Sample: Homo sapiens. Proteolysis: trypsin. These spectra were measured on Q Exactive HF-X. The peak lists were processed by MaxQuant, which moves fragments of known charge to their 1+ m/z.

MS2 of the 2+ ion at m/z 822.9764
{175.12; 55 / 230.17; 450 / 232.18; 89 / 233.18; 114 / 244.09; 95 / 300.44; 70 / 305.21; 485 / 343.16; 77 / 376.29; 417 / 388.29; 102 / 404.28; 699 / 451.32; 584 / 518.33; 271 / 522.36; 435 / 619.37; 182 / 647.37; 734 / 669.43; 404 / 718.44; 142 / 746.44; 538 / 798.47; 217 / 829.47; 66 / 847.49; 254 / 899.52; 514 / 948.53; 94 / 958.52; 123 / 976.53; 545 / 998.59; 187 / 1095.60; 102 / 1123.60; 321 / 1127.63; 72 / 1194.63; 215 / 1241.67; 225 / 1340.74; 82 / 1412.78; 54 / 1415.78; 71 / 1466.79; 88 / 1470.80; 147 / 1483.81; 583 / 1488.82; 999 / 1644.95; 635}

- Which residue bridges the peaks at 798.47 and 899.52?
  A residue mass of 101.05, that of threonine (T), matches the observed gap of 101.05.

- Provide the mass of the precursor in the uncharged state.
  1643.938 Da = 2 × (m/z − 1.00728).

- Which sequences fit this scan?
  [TMTpro]-VNEVTEFAK[TMTpro]
Confidence: firm, 99%

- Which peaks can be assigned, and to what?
  y1 +K[TMTpro] = 451.32, y2 +A = 522.36, y3 +F = 669.43, y4 +E = 798.47, y5 +T = 899.52, y6 +V = 998.59, y7 +E = 1127.63, y8 +N = 1241.67, b1 +[TMTpro]-V = 404.28, b2 +N = 518.33, b3 +E = 647.37, b4 +V = 746.44, b5 +T = 847.49, b6 +E = 976.53, b7 +F = 1123.60, b8 +A = 1194.63, b5-18 = 829.47, b6-18 = 958.52, a1 = 376.29, a3 = 619.37, a4 = 718.44, a6 = 948.53, a7 = 1095.60, p = 1644.95, int(NE) = 244.09, int(NEV) = 343.16, tag ion = 305.21

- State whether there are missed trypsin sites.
  None present.

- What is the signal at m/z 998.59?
  The ion y6 gives the peak at m/z 998.59; it corresponds to the last 6 residues (VTEFAK), charge 1+.